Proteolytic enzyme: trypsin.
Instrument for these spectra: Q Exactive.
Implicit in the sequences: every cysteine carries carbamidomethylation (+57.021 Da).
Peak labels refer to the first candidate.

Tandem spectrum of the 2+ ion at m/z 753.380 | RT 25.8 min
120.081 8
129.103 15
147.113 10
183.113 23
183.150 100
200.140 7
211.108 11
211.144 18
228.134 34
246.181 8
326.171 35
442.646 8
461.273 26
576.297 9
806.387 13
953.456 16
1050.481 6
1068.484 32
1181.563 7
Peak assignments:
imm. F: 120.08
y1-18: 129.10
y1: 147.11
int. PI-28: 183.15
a2: 200.14
b2-17: 211.11
int. PI: 211.14
b2: 228.13
y2: 246.18
int. PID: 326.17
y5: 461.27
y6: 576.30
y8: 806.39
y9: 953.46
y10-18: 1050.48
y10: 1068.48
y11: 1181.56
Candidates, best first:
* LNPIDFTEDGGTVK 99%
Mods: none
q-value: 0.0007
Measured neutral mass: 1504.745 Da
Order taken from the database: L1-N2, T7-E8, G10-T12